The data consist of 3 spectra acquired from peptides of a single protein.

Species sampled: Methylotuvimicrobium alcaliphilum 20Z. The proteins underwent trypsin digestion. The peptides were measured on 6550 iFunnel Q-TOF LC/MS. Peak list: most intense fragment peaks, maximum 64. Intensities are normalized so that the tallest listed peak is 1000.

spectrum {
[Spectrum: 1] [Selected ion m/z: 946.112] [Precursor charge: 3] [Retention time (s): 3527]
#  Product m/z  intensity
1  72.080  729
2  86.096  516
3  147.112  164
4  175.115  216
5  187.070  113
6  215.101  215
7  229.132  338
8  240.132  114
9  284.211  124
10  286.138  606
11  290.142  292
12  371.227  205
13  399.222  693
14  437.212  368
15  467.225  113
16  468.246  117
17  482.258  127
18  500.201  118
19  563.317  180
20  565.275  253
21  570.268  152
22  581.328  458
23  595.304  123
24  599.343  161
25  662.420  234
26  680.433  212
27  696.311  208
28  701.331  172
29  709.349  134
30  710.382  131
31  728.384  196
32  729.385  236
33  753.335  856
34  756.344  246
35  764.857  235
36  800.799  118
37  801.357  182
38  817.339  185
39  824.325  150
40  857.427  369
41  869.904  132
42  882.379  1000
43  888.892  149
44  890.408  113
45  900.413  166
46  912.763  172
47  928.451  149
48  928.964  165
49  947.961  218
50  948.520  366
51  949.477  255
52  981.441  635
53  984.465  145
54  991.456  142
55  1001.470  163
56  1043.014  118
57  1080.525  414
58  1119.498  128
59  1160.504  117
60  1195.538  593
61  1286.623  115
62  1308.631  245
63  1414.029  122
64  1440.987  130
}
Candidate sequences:
1) EGVITVEEGSGLDNQLDVVEGMQFDR (prob. 98%)
Peak labels:
72.080 immonium V
86.096 immonium L/I
187.070 b2
215.101 int. DV
286.138 b3
290.142 y2
371.227 a4
399.222 b4
437.212 y3
482.258 b5-18
565.275 y4
581.328 b6-18
599.343 b6
696.311 y5
710.382 b7-18
728.384 b7
753.335 y6
857.427 b8
882.379 y7
981.441 y8
1001.470 b10
1080.525 y9
1119.498 y20^2+
1160.504 y21-17^2+
1195.538 y10
1286.623 b13
1308.631 y11

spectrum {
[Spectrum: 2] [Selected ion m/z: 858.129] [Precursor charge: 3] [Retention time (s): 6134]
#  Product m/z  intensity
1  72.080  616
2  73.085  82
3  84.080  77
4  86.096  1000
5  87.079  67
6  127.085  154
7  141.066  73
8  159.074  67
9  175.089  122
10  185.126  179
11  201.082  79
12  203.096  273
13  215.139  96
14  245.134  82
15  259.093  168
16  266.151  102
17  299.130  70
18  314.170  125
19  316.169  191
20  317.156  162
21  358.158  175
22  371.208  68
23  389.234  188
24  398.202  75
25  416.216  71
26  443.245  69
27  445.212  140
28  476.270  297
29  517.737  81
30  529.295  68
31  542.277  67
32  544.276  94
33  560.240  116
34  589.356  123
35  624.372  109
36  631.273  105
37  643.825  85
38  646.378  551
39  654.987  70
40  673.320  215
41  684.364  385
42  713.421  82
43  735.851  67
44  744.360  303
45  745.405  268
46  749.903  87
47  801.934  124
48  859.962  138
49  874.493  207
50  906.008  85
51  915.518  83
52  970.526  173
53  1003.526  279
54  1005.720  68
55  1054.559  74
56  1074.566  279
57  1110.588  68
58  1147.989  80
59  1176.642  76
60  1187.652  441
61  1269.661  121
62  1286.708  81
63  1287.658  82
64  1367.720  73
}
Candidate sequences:
1) AMLEDIAILTGGTVIAEEVGLSLEK (prob. 99%)
Peak labels:
72.080 immonium V
73.085 immonium V isotope
84.080 immonium K-17
86.096 immonium L/I
175.089 a2
215.139 int. LT
245.134 int. ML
259.093 int. EE
314.170 int. IAE
316.169 b3
358.158 int. LED
389.234 y3
445.212 b4
476.270 y4
560.240 b5
589.356 y5
646.378 y6
673.320 b6
744.360 b7
801.934 y16^2+
874.493 y8
906.008 y18-18^2+
970.526 b9
1003.526 y9
1074.566 y10
1110.588 b11-18
1176.642 y23-18^2+
1187.652 y11
1286.708 y12
1367.720 b14-18

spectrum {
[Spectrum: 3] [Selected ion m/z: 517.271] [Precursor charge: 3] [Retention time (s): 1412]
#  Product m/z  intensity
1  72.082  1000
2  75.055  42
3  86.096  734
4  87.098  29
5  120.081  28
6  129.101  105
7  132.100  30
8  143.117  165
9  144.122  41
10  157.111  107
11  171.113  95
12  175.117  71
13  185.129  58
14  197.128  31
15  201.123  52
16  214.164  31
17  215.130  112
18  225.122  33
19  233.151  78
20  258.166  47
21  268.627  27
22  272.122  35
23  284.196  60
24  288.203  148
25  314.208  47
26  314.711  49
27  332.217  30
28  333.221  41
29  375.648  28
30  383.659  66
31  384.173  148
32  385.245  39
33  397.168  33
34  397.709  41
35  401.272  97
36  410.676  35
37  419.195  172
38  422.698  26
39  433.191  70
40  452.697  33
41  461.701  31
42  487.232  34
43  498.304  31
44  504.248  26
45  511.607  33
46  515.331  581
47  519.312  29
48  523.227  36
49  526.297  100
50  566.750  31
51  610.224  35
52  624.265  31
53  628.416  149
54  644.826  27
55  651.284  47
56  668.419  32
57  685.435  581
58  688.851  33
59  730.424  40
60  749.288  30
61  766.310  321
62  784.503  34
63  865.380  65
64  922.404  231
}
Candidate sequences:
1) GVNHDQDVGINILR (prob. 99%)
Peak labels:
72.082 immonium V
86.096 immonium L/I
87.098 immonium L/I isotope
129.101 a2
143.117 int. GI-28
144.122 int. GI-28 isotope
171.113 int. GI
175.117 y1
258.166 y4^2+
272.122 int. DVG
288.203 y2
314.711 y5^2+
383.659 b7^2+
433.191 b8^2+
452.697 b9-18^2+
461.701 b9^2+
498.304 y4-17
511.607 p-17^3+
515.331 y4
523.227 b5
566.750 b11-17^2+
628.416 y5
651.284 b6
668.419 y6-17
685.435 y6
688.851 y12-17^2+
749.288 b7-17
766.310 b7
784.503 y7
865.380 b8
922.404 b9

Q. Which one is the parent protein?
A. Chaperonin GroEL (groL, G4SW72).

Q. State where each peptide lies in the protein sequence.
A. EGVITVEEGSGLDNQLDVVEGMQFDR (172-197), AMLEDIAILTGGTVIAEEVGLSLEK (287-311), GVNHDQDVGINILR (431-444).

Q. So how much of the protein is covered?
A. Residues covered: 65; residues in the protein: 552; coverage: 12%.